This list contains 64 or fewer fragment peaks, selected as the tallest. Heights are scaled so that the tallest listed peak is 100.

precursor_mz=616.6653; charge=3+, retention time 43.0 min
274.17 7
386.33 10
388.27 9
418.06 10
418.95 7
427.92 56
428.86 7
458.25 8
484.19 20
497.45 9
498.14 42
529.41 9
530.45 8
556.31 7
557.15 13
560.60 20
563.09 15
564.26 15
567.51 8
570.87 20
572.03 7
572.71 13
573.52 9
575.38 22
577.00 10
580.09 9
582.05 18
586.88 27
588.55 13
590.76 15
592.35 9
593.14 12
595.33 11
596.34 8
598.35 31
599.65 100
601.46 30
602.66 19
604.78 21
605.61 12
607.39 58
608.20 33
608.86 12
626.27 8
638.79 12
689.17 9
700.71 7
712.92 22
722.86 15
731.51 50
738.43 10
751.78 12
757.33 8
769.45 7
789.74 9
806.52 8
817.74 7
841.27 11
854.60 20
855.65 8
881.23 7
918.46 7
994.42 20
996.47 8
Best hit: SGEIPM[Oxidation]HLLPGQAVNLR
Conf.: very strong, 98%
Modified residues: oxidation on M6
Formula: C80H134N24O24S
Precursor error: +0.9 ppm
Bonds covered: 5 of 16
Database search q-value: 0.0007
From protein: Tetraacyldisaccharide 4'-kinase (lpxK, Q8XDH0)
Position in protein: 203-219
Order not fixed by the main ion series: S1-E3, P5-L9, G11-Q12, A13-R17
Annotated peaks:
274.17 7 b(3)
386.33 10 ?
388.27 9 ?
418.06 10 ?
418.95 7 ?
427.92 56 y(8)^2
428.86 7 ?
458.25 8 ?
484.19 20 b(5) or y(9)^2
497.45 9 ?
498.14 42 b(9)^2
529.41 9 ?
530.45 8 ?
556.31 7 ?
557.15 13 ?
560.60 20 ?
563.09 15 ?
564.26 15 ?
567.51 8 ?
570.87 20 ?
572.03 7 ?
572.71 13 ?
573.52 9 ?
575.38 22 ?
577.00 10 ?
580.09 9 ?
582.05 18 ?
586.88 27 ?
588.55 13 ?
590.76 15 ?
592.35 9 ?
593.14 12 ?
595.33 11 ?
596.34 8 ?
598.35 31 ?
599.65 100 ?
601.46 30 ?
602.66 19 ?
604.78 21 ?
605.61 12 ?
607.39 58 ?
608.20 33 ?
608.86 12 ?
626.27 8 ?
638.79 12 b(12)^2
689.17 9 ?
700.71 7 ?
712.92 22 ?
722.86 15 ?
731.51 50 y(13)^2
738.43 10 ?
751.78 12 ?
757.33 8 y(7)
769.45 7 ?
789.74 9 ?
806.52 8 ?
817.74 7 ?
841.27 11 ?
854.60 20 y(8)
855.65 8 y(8) M+1
881.23 7 ?
918.46 7 ?
994.42 20 b(9)
996.47 8 ?

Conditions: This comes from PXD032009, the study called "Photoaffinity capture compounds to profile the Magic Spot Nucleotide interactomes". Species in the dataset: Escherichia coli and Salmonella enterica subsp. enterica serovar Typhimurium. Trifunctional photoaffinity capture compounds carrying Magic Spot Nucleotides (ppGpp, pppGpp, pGpp, ppApp) were used to pull down interacting proteins from Escherichia coli and Salmonella typhimurium lysates. Pull-downs were compared with a competition control containing excess free nucleotide to identify putative receptors in cytosolic and membrane fractions. Proteins were digested with trypsin. Low-resolution MS/MS; allow 0.5 m/z on fragment masses.